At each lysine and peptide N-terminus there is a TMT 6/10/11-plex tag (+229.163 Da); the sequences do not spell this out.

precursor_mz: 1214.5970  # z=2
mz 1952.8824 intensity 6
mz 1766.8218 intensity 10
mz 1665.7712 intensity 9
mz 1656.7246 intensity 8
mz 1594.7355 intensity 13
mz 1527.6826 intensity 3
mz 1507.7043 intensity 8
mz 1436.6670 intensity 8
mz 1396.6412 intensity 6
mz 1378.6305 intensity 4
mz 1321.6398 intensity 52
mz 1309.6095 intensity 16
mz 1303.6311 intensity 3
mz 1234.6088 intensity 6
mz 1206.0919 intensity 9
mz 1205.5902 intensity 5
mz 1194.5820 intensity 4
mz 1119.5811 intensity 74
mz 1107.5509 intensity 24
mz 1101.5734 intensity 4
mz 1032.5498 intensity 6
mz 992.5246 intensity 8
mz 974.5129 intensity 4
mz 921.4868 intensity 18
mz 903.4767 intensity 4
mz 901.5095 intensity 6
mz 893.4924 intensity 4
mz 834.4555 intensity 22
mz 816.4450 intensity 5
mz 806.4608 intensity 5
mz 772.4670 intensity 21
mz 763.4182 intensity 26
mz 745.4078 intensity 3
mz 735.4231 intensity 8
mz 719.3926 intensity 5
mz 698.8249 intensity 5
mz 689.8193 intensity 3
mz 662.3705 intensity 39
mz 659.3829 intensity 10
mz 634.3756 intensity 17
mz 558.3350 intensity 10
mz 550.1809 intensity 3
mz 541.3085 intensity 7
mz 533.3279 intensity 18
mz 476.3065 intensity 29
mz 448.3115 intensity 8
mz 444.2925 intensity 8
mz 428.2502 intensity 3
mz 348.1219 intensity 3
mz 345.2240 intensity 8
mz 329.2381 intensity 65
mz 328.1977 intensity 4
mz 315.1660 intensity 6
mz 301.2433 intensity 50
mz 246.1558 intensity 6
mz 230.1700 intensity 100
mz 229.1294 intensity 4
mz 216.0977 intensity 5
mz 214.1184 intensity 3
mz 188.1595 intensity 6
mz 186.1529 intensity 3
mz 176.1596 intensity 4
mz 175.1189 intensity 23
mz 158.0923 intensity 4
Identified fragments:
| m/z | ion |
|---|---|
| 175.12 | y1 +R |
| 246.16 | y2 +A |
| 345.22 | y3 +V |
| 444.29 | y4 +V |
| 558.34 | y5 +N |
| 659.38 | y6 +T |
| 772.47 | y7 +I |
| 901.51 | y8 +E |
| 1032.55 | y9 +M |
| 1119.58 | y10 +S |
| 1234.61 | y11 +D |
| 1321.64 | y12 +S |
| 1436.67 | y13 +D |
| 1507.70 | y14 +A |
| 1594.74 | y15 +S |
| 1665.77 | y16 +A |
| 1766.82 | y17 +T |
| 1952.88 | y19 +GE |
| 329.24 | b1 +V |
| 476.31 | b2 +F |
| 533.33 | b3 +G |
| 662.37 | b4 +E |
| 763.42 | b5 +T |
| 834.46 | b6 +A |
| 921.49 | b7 +S |
| 992.52 | b8 +A |
| 1107.55 | b9 +D |
| 1194.58 | b10 +S |
| 1309.61 | b11 +D |
| 1396.64 | b12 +S |
| 1527.68 | b13 +M |
| 1656.72 | b14 +E |
| 158.09 | y1-NH3 |
| 229.13 | y2-NH3 |
| 328.20 | y3-NH3 |
| 541.31 | y5-NH3 |
| 1101.57 | y10-H2O |
| 1303.63 | y12-H2O |
| 745.41 | b5-H2O |
| 816.45 | b6-H2O |
| 903.48 | b7-H2O |
| 974.51 | b8-H2O |
| 1378.63 | b12-H2O |
| 301.24 | a1 |
| 448.31 | a2 |
| 634.38 | a4 |
| 735.42 | a5 |
| 806.46 | a6 |
| 893.49 | a7 |
| 1205.59 | parent-H2O++ |
| 1206.09 | parent-NH3++ |
| 214.12 | internal NV |
| 216.10 | internal TN |
| 315.17 | internal TNV |
| 348.12 | internal SME |
| 428.25 | internal ITNV |
| 230.17 | intact tag |
Proposed peptide: VFGETASADSDSMEITNVVAR - 0.99
Molecular formula: C99[13C]4H167N26[15N]O38S
Calculated monoisotopic mass: 2427.1791 Da
Error: +0.2 ppm
Explained intensity: 97%
Measured neutral mass: 2427.179 Da

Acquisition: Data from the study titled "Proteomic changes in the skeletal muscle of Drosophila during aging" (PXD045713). Species of origin: Drosophila melanogaster. The proteins had been digested by trypsin. Instrument and fragmentation method: Orbitrap Fusion, HCD.